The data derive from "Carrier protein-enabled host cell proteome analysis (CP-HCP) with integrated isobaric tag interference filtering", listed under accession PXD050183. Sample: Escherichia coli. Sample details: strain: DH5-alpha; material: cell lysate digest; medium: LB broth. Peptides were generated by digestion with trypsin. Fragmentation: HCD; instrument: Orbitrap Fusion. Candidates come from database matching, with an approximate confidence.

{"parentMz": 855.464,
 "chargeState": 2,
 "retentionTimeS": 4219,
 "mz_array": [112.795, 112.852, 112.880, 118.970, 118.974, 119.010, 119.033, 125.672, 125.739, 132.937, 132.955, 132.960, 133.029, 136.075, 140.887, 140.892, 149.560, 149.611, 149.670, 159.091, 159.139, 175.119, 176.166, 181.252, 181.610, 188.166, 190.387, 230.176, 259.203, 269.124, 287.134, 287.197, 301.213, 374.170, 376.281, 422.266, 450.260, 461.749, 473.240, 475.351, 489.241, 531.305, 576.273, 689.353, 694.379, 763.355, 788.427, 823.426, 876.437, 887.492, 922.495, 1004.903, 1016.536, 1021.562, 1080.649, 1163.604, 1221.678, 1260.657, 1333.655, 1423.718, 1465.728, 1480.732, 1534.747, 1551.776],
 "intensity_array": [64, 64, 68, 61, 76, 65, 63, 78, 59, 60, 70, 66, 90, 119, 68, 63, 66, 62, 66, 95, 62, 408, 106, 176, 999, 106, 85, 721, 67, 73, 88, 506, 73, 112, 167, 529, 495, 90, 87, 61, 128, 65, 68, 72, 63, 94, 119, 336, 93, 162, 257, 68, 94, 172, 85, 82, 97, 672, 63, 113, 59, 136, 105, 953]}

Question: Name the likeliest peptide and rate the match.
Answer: [TMT6plex]-GYPFEVVLSGQER (confident, 99%)

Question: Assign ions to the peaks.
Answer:
- 1260.657: y11
- 450.260: b2
- 175.119: y1
- 823.426: b5
- 922.495: b6
- 1021.562: b7
- 887.492: y8
- 489.241: y4
- 136.075: imm(Y)
- 788.427: y7
- 1423.718: y12
- 374.170: internal PFE
- 1221.678: b9
- 1016.536: y9
- 287.134: y2-NH3
- 473.240: internal PFEV
- 1163.604: y10
- 689.353: y6
- 576.273: y5
- 694.379: b4

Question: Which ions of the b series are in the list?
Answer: b2, b4, b5, b6, b7 and b9.

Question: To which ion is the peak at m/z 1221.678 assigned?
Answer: m/z 1221.678 is labelled b9, which refers to the first 9 residues (GYPFEVVLS), charge 1+.